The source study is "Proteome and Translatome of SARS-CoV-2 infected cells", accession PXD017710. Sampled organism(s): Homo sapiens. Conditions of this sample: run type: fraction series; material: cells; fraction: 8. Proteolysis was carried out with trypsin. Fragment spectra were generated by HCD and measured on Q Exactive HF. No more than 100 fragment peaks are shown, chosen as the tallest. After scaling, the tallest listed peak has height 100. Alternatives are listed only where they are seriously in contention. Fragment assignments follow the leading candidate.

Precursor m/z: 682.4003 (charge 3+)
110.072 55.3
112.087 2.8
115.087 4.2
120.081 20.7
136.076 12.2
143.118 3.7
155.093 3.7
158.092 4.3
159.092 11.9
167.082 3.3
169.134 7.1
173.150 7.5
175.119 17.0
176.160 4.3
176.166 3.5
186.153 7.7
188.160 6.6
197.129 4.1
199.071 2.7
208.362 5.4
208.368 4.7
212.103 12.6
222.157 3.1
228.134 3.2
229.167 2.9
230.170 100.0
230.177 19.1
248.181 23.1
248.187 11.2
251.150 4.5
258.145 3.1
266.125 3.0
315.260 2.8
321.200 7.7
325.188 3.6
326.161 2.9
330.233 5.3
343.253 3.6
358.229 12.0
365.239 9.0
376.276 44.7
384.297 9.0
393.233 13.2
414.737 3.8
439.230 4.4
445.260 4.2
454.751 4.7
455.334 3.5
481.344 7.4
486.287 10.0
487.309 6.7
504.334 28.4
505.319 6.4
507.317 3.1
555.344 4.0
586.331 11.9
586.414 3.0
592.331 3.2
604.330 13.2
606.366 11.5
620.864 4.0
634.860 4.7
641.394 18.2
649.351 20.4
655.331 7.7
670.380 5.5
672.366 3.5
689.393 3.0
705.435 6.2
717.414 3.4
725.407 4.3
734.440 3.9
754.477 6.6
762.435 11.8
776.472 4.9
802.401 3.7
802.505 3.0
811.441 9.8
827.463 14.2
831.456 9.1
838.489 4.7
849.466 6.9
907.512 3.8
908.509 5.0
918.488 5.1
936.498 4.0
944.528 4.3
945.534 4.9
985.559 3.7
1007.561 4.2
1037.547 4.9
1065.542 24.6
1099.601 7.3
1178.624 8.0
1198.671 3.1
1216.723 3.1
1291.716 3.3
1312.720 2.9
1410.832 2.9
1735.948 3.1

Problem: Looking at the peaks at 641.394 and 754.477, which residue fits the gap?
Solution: The spacing comes out at 113.083. That corresponds to leucine or isoleucine (L/I), residue mass 113.084.

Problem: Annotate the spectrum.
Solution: 376.276 -> y_1 | 504.334 -> y_2 | 641.394 -> y_3 | 321.200 -> y_3^2+ | 754.477 -> y_4 | 555.344 -> y_7^2+ | 358.229 -> b_1 | 445.260 -> b_2 | 592.331 -> b_3 | 649.351 -> b_4 | 762.435 -> b_5 | 849.466 -> b_6 | 936.498 -> b_7 | 1065.542 -> b_8 | 1178.624 -> b_9 | 1291.716 -> b_10 | 487.309 -> y_2-NH3 | 831.456 -> b_6-H2O | 918.488 -> b_7-H2O | 330.233 -> a_1 | 734.440 -> a_5 | 908.509 -> a_7 | 1037.547 -> a_8 | 258.145 -> internal GLS | 110.072 -> immonium H | 120.081 -> immonium F | 230.170 -> tag ion

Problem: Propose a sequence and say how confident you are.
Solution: [TMT6plex]-QSFGLSSELLLHQK[TMT6plex]
Probability correct: 0.99

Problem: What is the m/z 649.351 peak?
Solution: That peak, m/z 649.351, is b_4: the first 4 residues (QSFG), charge 1+.